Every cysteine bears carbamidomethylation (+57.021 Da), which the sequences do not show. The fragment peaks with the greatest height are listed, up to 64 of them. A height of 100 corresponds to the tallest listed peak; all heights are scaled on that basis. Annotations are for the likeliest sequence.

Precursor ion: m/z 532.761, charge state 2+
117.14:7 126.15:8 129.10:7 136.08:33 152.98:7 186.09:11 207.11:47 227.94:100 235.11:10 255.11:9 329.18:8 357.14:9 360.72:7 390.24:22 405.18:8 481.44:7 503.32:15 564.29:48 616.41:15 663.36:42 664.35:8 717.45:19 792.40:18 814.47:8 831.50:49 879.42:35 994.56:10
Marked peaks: y(4)+ = 564.29, y(5)+ = 663.36, y(6)+ = 792.40, y(7)+ = 879.42, b(2)+ = 186.09, b(3)-H2O+ = 255.11
Best match: ANSEVAQW[+3.9949]R (confidence 85%)
Share of listed intensity explained: 29%
Bonds covered: 4 of 8
Precursor neutral mass: 1063.507 Da
Order taken from the database: A1-N2, A6-R9

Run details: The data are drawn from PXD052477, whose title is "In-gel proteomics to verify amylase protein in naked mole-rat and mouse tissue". Organisms in this study: Mus musculus and Heterocephalus glaber. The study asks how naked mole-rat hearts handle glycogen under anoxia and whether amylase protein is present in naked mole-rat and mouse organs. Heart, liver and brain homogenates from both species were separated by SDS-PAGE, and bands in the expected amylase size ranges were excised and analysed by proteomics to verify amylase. Sample details: extract: in-gel tryptic digest. Enzyme used for proteolysis: trypsin. Note that the data were acquired on Orbitrap Exploris 480 with HCD fragmentation.